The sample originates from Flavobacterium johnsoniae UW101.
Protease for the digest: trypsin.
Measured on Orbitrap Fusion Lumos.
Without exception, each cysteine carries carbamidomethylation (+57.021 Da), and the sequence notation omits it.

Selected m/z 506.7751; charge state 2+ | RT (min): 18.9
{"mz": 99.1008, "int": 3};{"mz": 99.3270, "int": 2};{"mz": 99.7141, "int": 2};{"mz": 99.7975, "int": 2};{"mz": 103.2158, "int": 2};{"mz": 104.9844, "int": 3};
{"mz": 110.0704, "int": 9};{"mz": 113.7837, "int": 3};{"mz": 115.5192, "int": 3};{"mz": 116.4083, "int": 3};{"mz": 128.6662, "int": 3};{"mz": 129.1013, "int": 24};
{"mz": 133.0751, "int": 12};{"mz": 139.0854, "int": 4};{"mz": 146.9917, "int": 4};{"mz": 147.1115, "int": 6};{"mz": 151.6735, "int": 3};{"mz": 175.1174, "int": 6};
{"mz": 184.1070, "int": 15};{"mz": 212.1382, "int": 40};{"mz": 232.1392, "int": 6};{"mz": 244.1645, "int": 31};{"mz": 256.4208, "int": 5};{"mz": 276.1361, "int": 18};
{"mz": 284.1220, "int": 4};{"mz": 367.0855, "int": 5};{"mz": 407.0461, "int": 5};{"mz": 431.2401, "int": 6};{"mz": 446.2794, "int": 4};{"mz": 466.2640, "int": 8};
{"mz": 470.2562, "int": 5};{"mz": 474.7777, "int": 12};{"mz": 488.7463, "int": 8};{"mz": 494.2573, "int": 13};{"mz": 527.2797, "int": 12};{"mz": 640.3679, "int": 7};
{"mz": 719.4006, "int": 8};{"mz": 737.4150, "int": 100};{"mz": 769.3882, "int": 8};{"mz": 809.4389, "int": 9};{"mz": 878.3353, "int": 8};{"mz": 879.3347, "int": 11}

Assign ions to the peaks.
y1+ = 147.11; y2+ = 244.16; y4+ = 470.26; y5+ = 527.28; y6+ = 640.37; y7+ = 737.42; b2+ = 276.14; b7+ = 769.39; y1-H2O+ = 129.10; y7-H2O+ = 719.40; b2-CH4SO+ = 212.14; p-CH4SO++ = 474.78; internal GPE = 284.12; internal PLGPE = 494.26

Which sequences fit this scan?
M(ox)KPLGPEPK
How sure: 99%

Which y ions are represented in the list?
y1, y2, y4, y5, y6 and y7.

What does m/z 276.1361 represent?
What appears at m/z 276.1361 is b2+, namely the first 2 residues (MK), charge 1+.

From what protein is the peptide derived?
Beta-lactamase (Fjoh_4788, A5FAH8), residues 45 to 53.

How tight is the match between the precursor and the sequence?
From the calculated m/z, 506.7784, an error of -6.6 ppm follows.